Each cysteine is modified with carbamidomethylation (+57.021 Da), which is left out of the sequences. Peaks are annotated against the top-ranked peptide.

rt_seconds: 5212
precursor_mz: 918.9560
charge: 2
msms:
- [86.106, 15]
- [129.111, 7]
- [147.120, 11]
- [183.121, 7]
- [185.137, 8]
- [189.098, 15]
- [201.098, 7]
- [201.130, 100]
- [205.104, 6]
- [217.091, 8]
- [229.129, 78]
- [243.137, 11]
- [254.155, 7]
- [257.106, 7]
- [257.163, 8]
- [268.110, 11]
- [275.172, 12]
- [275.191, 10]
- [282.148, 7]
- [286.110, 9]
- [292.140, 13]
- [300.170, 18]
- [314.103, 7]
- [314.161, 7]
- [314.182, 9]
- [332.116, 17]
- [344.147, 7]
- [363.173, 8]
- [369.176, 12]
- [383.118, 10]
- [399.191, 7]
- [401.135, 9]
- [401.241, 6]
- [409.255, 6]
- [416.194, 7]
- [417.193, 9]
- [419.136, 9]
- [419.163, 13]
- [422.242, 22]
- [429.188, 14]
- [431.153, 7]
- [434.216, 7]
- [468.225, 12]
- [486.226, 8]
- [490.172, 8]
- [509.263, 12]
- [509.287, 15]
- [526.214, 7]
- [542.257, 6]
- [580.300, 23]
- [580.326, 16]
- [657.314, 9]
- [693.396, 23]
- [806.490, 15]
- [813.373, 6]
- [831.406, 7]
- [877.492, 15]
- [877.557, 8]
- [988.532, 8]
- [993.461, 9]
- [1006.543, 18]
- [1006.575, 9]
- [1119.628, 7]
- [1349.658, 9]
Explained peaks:
  580.30 y6
  693.40 y7
  422.24 y4
  1006.54 y10
  806.49 y8
  275.17 y3
  369.18 b4-H2O
  509.26 y5
  419.14 int STDD
  988.53 y10-H2O
  282.15 b3-H2O
  344.15 int DDI
  1119.63 y11
  813.37 b8-H2O
Rank 1: DLASTDDIEALIASFGAK (highly likely, 90%)
Mods: none
Calculated monoisotopic mass: 1835.9153 Da
Mass error: -9.7 ppm
Protein's organism: Helicobacter pylori
Order not fixed by the main ion series: D1-D7, E9-A10, G16-K18

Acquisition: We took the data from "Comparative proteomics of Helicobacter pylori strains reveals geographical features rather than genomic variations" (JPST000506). Conditions of this sample: organism: Helicobacter pylori. Cleaved with trypsin.